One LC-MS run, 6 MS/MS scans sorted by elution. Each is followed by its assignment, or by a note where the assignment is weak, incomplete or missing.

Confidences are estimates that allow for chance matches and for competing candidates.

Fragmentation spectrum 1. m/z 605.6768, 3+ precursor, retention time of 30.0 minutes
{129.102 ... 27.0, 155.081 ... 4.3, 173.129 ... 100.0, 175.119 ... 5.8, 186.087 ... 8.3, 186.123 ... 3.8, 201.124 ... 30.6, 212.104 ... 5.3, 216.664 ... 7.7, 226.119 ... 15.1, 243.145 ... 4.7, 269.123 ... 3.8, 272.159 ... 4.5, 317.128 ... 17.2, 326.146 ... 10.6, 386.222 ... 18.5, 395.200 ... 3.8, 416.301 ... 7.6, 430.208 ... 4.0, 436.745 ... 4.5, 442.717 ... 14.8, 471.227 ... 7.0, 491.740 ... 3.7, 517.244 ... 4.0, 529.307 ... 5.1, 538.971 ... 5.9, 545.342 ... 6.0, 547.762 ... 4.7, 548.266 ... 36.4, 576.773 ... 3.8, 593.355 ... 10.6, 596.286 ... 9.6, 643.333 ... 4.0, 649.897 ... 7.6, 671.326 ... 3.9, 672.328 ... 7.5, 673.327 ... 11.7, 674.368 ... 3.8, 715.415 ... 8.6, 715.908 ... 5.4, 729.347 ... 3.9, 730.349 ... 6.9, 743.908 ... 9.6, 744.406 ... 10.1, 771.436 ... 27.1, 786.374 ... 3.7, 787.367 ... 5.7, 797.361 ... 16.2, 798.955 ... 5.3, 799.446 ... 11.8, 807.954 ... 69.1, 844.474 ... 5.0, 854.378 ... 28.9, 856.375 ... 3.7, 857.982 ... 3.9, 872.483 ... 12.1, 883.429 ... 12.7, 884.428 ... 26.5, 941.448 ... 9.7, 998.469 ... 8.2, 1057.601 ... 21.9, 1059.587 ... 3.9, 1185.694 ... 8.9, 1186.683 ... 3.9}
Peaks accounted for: no assignments
Interpretation: not identified

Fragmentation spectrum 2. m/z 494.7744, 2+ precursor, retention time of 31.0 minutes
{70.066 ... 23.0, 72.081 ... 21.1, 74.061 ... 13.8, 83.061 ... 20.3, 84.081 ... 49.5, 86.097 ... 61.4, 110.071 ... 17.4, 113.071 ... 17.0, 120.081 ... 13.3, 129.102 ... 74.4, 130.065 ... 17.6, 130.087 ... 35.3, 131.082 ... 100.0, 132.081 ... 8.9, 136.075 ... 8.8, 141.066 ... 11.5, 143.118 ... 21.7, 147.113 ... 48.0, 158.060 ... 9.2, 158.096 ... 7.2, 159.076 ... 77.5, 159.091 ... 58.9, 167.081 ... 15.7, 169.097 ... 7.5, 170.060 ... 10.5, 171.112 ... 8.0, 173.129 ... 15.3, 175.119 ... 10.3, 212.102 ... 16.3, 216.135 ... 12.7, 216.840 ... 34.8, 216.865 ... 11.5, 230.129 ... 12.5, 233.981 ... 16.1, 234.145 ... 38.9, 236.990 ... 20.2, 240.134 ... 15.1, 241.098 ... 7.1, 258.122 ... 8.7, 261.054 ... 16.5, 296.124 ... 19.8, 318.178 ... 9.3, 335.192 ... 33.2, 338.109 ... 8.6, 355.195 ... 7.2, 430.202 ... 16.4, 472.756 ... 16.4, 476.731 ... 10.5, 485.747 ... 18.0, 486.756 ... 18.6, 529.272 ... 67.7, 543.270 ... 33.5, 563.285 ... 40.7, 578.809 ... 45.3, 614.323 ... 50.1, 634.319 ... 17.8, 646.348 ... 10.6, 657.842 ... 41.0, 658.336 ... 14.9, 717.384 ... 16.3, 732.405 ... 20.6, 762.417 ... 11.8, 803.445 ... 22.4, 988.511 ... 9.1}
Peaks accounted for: 147.113 y1, 318.178 y3, 646.348 y6, 717.384 y7, 159.076 b2, 129.102 y1-H2O, 130.087 y1-NH3, 141.066 b2-H2O, 74.061 a1, 131.082 a2, 84.081 immonium K-NH3, 86.097 immonium L/I
Interpretation: TGIANTLGNK
ID confidence: 0.80

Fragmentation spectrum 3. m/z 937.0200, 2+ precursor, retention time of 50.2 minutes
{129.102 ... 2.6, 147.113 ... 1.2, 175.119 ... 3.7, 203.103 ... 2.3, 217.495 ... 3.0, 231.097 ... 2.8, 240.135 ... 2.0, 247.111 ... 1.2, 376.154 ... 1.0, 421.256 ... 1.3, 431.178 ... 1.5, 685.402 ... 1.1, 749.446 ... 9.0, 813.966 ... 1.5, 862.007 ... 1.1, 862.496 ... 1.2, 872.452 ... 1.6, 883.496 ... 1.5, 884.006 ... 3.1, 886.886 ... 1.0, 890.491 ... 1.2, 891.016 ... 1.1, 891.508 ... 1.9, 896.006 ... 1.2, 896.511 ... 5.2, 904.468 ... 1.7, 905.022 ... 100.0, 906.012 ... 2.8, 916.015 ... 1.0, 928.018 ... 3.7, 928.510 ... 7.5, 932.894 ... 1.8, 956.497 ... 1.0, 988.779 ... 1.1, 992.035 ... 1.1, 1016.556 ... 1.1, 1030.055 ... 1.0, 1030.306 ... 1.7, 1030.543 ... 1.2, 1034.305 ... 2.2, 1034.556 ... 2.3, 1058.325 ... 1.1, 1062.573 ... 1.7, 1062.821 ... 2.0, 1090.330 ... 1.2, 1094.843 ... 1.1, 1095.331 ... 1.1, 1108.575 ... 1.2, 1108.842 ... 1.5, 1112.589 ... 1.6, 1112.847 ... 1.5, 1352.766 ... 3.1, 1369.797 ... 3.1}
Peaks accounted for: 175.119 y1, 421.256 y3, 862.496 y7, 1369.797 y12, 685.402 y12 2+, 749.446 y13 2+, 813.966 y14 2+, 247.111 b2, 376.154 b3, 1352.766 y12-NH3, 905.022 parent-CH4SO 2+, 928.018 parent-H2O 2+, 928.510 parent-NH3 2+
Interpretation: VM[Oxidation]EKPSPLLVGREFVR
ID confidence: 0.90
PTMs: oxidation on M2
Formula: C84H141N23O23S
Precursor mass error: -2.0 ppm
Residues whose order the peaks leave open: V1-M2, P5-L9, V10-E13, F14-V15

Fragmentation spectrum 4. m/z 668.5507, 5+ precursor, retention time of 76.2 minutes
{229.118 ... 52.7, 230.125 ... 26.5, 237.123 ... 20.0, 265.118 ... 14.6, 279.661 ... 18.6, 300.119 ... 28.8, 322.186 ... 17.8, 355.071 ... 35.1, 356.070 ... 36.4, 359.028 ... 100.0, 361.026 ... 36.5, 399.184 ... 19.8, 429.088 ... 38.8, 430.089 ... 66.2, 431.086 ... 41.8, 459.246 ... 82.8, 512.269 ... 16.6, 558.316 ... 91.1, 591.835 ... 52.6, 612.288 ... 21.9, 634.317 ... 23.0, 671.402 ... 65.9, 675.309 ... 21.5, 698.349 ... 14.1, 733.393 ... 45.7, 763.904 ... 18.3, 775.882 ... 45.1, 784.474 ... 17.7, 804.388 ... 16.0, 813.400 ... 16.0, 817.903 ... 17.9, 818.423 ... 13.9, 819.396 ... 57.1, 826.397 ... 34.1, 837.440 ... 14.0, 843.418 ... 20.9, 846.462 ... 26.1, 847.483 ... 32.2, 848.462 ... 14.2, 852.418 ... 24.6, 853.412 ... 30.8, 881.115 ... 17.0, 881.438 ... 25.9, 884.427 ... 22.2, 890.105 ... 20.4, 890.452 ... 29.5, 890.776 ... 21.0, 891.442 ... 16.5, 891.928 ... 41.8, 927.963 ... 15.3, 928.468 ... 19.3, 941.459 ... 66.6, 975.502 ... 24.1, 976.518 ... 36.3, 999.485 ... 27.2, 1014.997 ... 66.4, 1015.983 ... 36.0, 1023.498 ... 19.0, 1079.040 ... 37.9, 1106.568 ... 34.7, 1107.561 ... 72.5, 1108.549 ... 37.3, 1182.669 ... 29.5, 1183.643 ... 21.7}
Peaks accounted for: 322.186 y2, 459.246 y3, 230.125 y3 2+, 558.316 y4, 279.661 y4 2+, 671.402 y5, 784.474 y6, 1182.669 y10, 591.835 y10 2+, 1108.549 b11, 612.288 b12 2+, 775.882 b15 2+, 826.397 b16 2+, 891.928 b17 2+, 941.459 b18 2+, 1014.997 b19 2+, 1079.040 b20 2+, 819.396 b23 3+, 852.418 b24 3+, 890.105 b25 3+, 817.903 b16-NH3 2+, 229.118 int(DI), 300.119 int(PSD), 399.184 int(PSDV), 512.269 int(PSDVL)
Interpretation: ASEPAGGPRREDIVDTMVFKPSDVLLVHFR
ID confidence: 0.90
PTMs: none
Formula: C148H236N42O44S
Precursor mass error: -2.1 ppm
Protein match: Ataxin-2-like protein (Atxn2l, Q7TQH0)
Residues whose order the peaks leave open: A1-E11, I13-D15, P21-D23, F29-R30

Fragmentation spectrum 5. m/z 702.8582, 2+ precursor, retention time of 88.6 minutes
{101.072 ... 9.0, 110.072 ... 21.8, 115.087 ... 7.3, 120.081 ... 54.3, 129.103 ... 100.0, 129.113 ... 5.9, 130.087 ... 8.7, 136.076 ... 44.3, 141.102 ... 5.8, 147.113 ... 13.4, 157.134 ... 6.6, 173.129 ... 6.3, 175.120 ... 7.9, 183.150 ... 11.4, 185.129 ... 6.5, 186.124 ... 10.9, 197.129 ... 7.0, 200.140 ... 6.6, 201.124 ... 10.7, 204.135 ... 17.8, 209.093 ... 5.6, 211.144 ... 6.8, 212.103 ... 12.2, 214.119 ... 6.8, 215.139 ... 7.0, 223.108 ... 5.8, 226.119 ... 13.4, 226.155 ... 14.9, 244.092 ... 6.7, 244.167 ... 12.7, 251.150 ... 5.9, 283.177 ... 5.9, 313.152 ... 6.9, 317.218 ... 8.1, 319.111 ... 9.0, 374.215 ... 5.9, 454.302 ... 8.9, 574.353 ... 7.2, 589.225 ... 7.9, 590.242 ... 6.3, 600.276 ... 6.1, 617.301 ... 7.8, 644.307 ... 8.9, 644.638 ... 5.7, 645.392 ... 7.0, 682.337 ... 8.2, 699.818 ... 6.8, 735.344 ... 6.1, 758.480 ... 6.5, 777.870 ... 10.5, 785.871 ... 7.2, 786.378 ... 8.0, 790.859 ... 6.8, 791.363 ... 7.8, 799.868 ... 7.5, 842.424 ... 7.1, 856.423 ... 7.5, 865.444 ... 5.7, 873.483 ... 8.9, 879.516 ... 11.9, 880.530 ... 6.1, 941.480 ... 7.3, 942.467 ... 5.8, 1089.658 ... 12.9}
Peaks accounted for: no assignments
Interpretation: no reliable match

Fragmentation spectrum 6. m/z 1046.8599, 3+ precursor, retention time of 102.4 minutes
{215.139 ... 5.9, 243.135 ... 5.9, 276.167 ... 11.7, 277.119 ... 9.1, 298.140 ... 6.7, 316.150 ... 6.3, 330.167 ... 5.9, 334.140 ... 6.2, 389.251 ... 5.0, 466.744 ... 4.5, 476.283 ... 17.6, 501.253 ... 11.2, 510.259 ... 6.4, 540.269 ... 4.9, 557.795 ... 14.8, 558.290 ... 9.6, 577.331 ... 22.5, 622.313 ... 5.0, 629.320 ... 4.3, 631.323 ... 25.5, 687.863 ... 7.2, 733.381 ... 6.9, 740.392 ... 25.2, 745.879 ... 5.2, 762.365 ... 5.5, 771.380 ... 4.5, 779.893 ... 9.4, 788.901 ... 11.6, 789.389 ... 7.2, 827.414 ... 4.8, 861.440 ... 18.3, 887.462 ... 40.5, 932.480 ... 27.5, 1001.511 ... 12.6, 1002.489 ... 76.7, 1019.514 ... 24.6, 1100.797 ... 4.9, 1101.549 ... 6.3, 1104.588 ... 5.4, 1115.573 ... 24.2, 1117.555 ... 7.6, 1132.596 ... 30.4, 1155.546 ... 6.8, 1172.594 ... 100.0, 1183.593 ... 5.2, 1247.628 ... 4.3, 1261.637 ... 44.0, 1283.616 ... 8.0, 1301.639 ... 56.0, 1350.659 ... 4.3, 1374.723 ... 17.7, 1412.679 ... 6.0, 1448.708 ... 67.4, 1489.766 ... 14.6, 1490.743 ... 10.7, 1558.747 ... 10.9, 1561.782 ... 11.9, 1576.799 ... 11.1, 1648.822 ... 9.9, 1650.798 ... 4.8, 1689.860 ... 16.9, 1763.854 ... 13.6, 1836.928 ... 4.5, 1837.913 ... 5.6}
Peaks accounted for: no assignments
Interpretation: no confident match

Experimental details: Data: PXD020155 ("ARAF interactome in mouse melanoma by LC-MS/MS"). Biological source: Mus musculus. The digestion used trypsin. Spectra were recorded on Q Exactive HF-X using HCD fragmentation.